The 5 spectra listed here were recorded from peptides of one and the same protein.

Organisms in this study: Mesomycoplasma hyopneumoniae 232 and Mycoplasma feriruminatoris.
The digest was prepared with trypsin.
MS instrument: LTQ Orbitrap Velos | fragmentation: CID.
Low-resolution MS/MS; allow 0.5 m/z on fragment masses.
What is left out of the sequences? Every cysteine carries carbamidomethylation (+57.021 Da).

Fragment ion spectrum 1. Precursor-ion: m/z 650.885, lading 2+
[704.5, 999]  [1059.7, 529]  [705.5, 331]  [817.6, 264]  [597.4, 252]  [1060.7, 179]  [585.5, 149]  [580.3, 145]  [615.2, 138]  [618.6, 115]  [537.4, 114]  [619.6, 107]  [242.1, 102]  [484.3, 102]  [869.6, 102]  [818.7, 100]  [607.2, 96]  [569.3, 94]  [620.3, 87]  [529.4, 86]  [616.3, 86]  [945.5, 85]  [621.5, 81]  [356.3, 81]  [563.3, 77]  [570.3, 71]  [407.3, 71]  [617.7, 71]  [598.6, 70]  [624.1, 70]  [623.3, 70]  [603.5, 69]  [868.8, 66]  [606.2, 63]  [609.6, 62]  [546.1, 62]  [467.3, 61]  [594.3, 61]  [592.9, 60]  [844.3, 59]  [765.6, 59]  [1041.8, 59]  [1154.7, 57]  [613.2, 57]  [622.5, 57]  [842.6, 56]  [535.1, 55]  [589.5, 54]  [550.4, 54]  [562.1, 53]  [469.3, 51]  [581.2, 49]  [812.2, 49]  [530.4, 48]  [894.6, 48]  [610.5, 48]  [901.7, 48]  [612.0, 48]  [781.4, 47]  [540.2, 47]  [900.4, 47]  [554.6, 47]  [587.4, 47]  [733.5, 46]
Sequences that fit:
1. IQNQIPSLFLK 99%
Interpreted peaks:
[704.5, 999] [y6]  [1059.7, 529] [y9]  [705.5, 331] [y6 isotope]  [817.6, 264] [y7]  [597.4, 252] [b5]  [1060.7, 179] [y9 isotope]  [585.5, 149] [y10-H2O^2+]  [580.3, 145] [b5-NH3]  [615.2, 138] [?]  [618.6, 115] [?]  [537.4, 114] [?]  [619.6, 107] [?]  [242.1, 102] [b2]  [484.3, 102] [b4]  [869.6, 102] [?]  [818.7, 100] [y7 isotope]  [607.2, 96] [?]  [569.3, 94] [?]  [620.3, 87] [?]  [529.4, 86] [?]  [616.3, 86] [?]  [945.5, 85] [y8]  [621.5, 81] [?]  [356.3, 81] [b3]  [563.3, 77] [?]  [570.3, 71] [?]  [407.3, 71] [y3]  [617.7, 71] [?]  [598.6, 70] [b5 isotope]  [624.1, 70] [?]  [623.3, 70] [?]  [603.5, 69] [?]  [868.8, 66] [?]  [606.2, 63] [?]  [609.6, 62] [?]  [546.1, 62] [?]  [467.3, 61] [b4-NH3]  [594.3, 61] [?]  [592.9, 60] [?]  [844.3, 59] [?]  [765.6, 59] [?]  [1041.8, 59] [?]  [1154.7, 57] [b10]  [613.2, 57] [?]  [622.5, 57] [?]  [842.6, 56] [?]  [535.1, 55] [?]  [589.5, 54] [y5-H2O]  [550.4, 54] [?]  [562.1, 53] [?]  [469.3, 51] [?]  [581.2, 49] [b5-NH3 isotope]  [812.2, 49] [?]  [530.4, 48] [?]  [894.6, 48] [b8]  [610.5, 48] [?]  [901.7, 48] [?]  [612.0, 48] [?]  [781.4, 47] [b7]  [540.2, 47] [?]  [900.4, 47] [?]  [554.6, 47] [?]  [587.4, 47] [?]  [733.5, 46] [?]

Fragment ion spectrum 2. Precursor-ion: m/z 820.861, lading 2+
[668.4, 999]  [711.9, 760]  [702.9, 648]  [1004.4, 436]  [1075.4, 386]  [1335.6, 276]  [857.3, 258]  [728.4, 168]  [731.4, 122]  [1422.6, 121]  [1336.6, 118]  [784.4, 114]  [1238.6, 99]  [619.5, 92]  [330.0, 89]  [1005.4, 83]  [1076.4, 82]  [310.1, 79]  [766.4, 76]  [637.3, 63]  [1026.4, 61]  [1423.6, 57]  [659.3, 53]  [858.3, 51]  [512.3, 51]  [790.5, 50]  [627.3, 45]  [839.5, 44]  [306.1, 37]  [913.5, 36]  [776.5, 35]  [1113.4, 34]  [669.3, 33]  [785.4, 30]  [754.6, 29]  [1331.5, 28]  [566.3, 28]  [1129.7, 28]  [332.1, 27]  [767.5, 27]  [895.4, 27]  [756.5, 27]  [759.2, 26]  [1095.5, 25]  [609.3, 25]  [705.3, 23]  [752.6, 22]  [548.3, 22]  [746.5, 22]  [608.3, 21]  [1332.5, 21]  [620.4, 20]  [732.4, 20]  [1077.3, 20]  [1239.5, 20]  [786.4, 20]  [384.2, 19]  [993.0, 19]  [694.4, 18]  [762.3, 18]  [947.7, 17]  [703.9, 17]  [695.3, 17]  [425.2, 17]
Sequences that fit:
1. AFSPYAFETDSDYK 99%
Interpreted peaks:
[668.4, 999] [y11^2+]  [711.9, 760] [y12^2+]  [702.9, 648] [y12-H2O^2+]  [1004.4, 436] [y8]  [1075.4, 386] [y9]  [1335.6, 276] [y11]  [857.3, 258] [y7]  [728.4, 168] [y6]  [731.4, 122] [?]  [1422.6, 121] [y12]  [1336.6, 118] [y11 isotope]  [784.4, 114] [b7]  [1238.6, 99] [y10]  [619.5, 92] [?]  [330.0, 89] [?]  [1005.4, 83] [y8 isotope]  [1076.4, 82] [y9 isotope]  [310.1, 79] [y2]  [766.4, 76] [b7-H2O]  [637.3, 63] [b6]  [1026.4, 61] [?]  [1423.6, 57] [y12 isotope]  [659.3, 53] [y11-H2O^2+]  [858.3, 51] [y7 isotope]  [512.3, 51] [y4]  [790.5, 50] [?]  [627.3, 45] [y5]  [839.5, 44] [y7-H2O]  [306.1, 37] [b3]  [913.5, 36] [b8]  [776.5, 35] [?]  [1113.4, 34] [?]  [669.3, 33] [?]  [785.4, 30] [?]  [754.6, 29] [?]  [1331.5, 28] [b12]  [566.3, 28] [b5]  [1129.7, 28] [?]  [332.1, 27] [?]  [767.5, 27] [b7-H2O isotope]  [895.4, 27] [b8-H2O]  [756.5, 27] [?]  [759.2, 26] [?]  [1095.5, 25] [?]  [609.3, 25] [?]  [705.3, 23] [?]  [752.6, 22] [?]  [548.3, 22] [b5-H2O]  [746.5, 22] [?]  [608.3, 21] [?]  [1332.5, 21] [b12 isotope]  [620.4, 20] [?]  [732.4, 20] [?]  [1077.3, 20] [?]  [1239.5, 20] [y10 isotope]  [786.4, 20] [?]  [384.2, 19] [?]  [993.0, 19] [?]  [694.4, 18] [?]  [762.3, 18] [?]  [947.7, 17] [?]  [703.9, 17] [?]  [695.3, 17] [?]  [425.2, 17] [y3]

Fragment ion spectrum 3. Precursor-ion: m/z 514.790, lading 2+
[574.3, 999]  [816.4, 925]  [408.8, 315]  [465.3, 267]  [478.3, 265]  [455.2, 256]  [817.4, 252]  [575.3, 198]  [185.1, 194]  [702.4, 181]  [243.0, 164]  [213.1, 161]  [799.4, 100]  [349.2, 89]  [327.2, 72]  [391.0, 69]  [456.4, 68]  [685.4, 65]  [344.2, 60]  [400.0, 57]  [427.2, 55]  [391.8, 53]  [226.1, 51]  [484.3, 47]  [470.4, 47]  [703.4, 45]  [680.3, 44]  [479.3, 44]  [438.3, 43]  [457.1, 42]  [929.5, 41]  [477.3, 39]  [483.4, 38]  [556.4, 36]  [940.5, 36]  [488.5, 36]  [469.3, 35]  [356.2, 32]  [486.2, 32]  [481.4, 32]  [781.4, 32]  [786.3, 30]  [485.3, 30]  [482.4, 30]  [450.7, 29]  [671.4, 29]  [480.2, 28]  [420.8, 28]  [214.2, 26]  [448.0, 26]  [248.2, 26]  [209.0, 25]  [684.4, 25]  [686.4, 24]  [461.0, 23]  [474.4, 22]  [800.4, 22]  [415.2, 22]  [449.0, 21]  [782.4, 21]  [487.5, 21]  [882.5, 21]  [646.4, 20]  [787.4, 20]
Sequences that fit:
1. VLNQPQTTK 99%
Interpreted peaks:
[574.3, 999] [y5]  [816.4, 925] [y7]  [408.8, 315] [y7^2+]  [465.3, 267] [y8^2+]  [478.3, 265] [?]  [455.2, 256] [b4]  [817.4, 252] [y7 isotope]  [575.3, 198] [y5 isotope]  [185.1, 194] [a2]  [702.4, 181] [y6]  [243.0, 164] [?]  [213.1, 161] [b2]  [799.4, 100] [y7-NH3]  [349.2, 89] [y3]  [327.2, 72] [b3]  [391.0, 69] [?]  [456.4, 68] [b4 isotope]  [685.4, 65] [?]  [344.2, 60] [?]  [400.0, 57] [?]  [427.2, 55] [?]  [391.8, 53] [?]  [226.1, 51] [?]  [484.3, 47] [?]  [470.4, 47] [?]  [703.4, 45] [y6 isotope]  [680.3, 44] [b6]  [479.3, 44] [?]  [438.3, 43] [?]  [457.1, 42] [?]  [929.5, 41] [y8]  [477.3, 39] [?]  [483.4, 38] [?]  [556.4, 36] [?]  [940.5, 36] [?]  [488.5, 36] [?]  [469.3, 35] [?]  [356.2, 32] [?]  [486.2, 32] [?]  [481.4, 32] [?]  [781.4, 32] [b7]  [786.3, 30] [?]  [485.3, 30] [?]  [482.4, 30] [?]  [450.7, 29] [?]  [671.4, 29] [?]  [480.2, 28] [?]  [420.8, 28] [?]  [214.2, 26] [?]  [448.0, 26] [?]  [248.2, 26] [y2]  [209.0, 25] [?]  [684.4, 25] [y6-H2O]  [686.4, 24] [?]  [461.0, 23] [?]  [474.4, 22] [?]  [800.4, 22] [y7-NH3 isotope]  [415.2, 22] [?]  [449.0, 21] [?]  [782.4, 21] [?]  [487.5, 21] [?]  [882.5, 21] [b8]  [646.4, 20] [?]  [787.4, 20] [?]

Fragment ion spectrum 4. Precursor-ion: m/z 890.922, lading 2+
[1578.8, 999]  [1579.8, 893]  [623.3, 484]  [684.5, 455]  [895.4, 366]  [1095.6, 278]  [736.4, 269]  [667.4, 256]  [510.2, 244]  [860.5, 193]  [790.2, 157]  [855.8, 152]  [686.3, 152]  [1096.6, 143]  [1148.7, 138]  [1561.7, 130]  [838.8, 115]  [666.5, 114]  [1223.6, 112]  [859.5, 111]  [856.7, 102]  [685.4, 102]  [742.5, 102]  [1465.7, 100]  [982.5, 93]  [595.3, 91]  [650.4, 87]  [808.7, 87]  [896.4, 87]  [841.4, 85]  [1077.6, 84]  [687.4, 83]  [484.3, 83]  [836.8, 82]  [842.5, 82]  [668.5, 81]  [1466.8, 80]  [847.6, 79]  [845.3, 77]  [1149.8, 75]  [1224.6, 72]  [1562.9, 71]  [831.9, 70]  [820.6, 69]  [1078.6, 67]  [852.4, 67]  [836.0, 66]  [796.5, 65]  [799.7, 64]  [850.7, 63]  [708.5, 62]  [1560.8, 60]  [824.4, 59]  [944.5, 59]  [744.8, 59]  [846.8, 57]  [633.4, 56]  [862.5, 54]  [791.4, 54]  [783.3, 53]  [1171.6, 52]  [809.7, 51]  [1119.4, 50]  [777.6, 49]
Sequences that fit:
1. DSSTNQYVSIQNQIPS 99%
Interpreted peaks:
[1578.8, 999] [y14]  [1579.8, 893] [y14 isotope]  [623.3, 484] [?]  [684.5, 455] [?]  [895.4, 366] [b8]  [1095.6, 278] [b10]  [736.4, 269] [?]  [667.4, 256] [?]  [510.2, 244] [?]  [860.5, 193] [?]  [790.2, 157] [?]  [855.8, 152] [?]  [686.3, 152] [y6]  [1096.6, 143] [b10 isotope]  [1148.7, 138] [y10]  [1561.7, 130] [b14-NH3 or y14-NH3]  [838.8, 115] [?]  [666.5, 114] [?]  [1223.6, 112] [b11]  [859.5, 111] [?]  [856.7, 102] [?]  [685.4, 102] [?]  [742.5, 102] [?]  [1465.7, 100] [b13]  [982.5, 93] [b9]  [595.3, 91] [?]  [650.4, 87] [?]  [808.7, 87] [?]  [896.4, 87] [b8 isotope]  [841.4, 85] [?]  [1077.6, 84] [?]  [687.4, 83] [y6 isotope]  [484.3, 83] [?]  [836.8, 82] [?]  [842.5, 82] [?]  [668.5, 81] [?]  [1466.8, 80] [b13 isotope]  [847.6, 79] [?]  [845.3, 77] [?]  [1149.8, 75] [y10 isotope]  [1224.6, 72] [b11 isotope]  [1562.9, 71] [?]  [831.9, 70] [?]  [820.6, 69] [?]  [1078.6, 67] [?]  [852.4, 67] [?]  [836.0, 66] [?]  [796.5, 65] [b7]  [799.7, 64] [y7]  [850.7, 63] [?]  [708.5, 62] [?]  [1560.8, 60] [?]  [824.4, 59] [?]  [944.5, 59] [?]  [744.8, 59] [?]  [846.8, 57] [?]  [633.4, 56] [b6]  [862.5, 54] [?]  [791.4, 54] [?]  [783.3, 53] [?]  [1171.6, 52] [?]  [809.7, 51] [?]  [1119.4, 50] [?]  [777.6, 49] [?]

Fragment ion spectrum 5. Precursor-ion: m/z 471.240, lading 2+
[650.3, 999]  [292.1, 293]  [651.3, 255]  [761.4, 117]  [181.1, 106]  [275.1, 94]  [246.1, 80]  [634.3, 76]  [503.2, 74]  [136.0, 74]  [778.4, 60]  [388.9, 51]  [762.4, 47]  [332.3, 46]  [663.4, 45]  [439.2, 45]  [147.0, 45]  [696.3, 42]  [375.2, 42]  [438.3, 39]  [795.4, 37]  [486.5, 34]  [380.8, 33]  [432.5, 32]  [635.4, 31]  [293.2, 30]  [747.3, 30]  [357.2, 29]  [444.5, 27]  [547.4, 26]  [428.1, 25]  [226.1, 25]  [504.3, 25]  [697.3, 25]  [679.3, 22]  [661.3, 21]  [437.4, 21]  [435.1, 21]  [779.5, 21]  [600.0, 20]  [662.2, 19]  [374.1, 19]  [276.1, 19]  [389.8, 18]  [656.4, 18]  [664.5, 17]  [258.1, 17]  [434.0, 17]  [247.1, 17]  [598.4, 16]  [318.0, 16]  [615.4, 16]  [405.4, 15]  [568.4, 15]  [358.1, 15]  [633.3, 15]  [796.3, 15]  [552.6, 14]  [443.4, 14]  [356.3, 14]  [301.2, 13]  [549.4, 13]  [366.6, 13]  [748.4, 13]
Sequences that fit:
1. YQFQEVK 99%
Interpreted peaks:
[650.3, 999] [y5]  [292.1, 293] [b2]  [651.3, 255] [y5 isotope]  [761.4, 117] [y6-NH3]  [181.1, 106] [?]  [275.1, 94] [b2-NH3]  [246.1, 80] [y2]  [634.3, 76] [?]  [503.2, 74] [y4]  [136.0, 74] [?]  [778.4, 60] [?]  [388.9, 51] [?]  [762.4, 47] [y6-NH3 isotope]  [332.3, 46] [?]  [663.4, 45] [?]  [439.2, 45] [b3]  [147.0, 45] [y1]  [696.3, 42] [b5]  [375.2, 42] [y3]  [438.3, 39] [?]  [795.4, 37] [b6]  [486.5, 34] [?]  [380.8, 33] [?]  [432.5, 32] [?]  [635.4, 31] [?]  [293.2, 30] [?]  [747.3, 30] [?]  [357.2, 29] [y3-H2O]  [444.5, 27] [?]  [547.4, 26] [?]  [428.1, 25] [?]  [226.1, 25] [?]  [504.3, 25] [y4 isotope]  [697.3, 25] [b5 isotope]  [679.3, 22] [b5-NH3]  [661.3, 21] [?]  [437.4, 21] [?]  [435.1, 21] [?]  [779.5, 21] [?]  [600.0, 20] [?]  [662.2, 19] [?]  [374.1, 19] [?]  [276.1, 19] [?]  [389.8, 18] [?]  [656.4, 18] [?]  [664.5, 17] [?]  [258.1, 17] [?]  [434.0, 17] [?]  [247.1, 17] [?]  [598.4, 16] [?]  [318.0, 16] [?]  [615.4, 16] [?]  [405.4, 15] [?]  [568.4, 15] [?]  [358.1, 15] [?]  [633.3, 15] [?]  [796.3, 15] [b6 isotope]  [552.6, 14] [?]  [443.4, 14] [?]  [356.3, 14] [?]  [301.2, 13] [?]  [549.4, 13] [?]  [366.6, 13] [?]  [748.4, 13] [?]

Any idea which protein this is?
Protein p97 cilium adhesin (P97, Q601L9, Mesomycoplasma hyopneumoniae).

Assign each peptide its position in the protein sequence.
AFSPYAFETDSDYK (54-67), DSSTNQYVSIQNQIPS (267-282), IQNQIPSLFLK (276-286), VLNQPQTTK (575-583), YQFQEVK (958-964).

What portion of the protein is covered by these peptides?
Sequence coverage is 5% (50 of 1108 residues).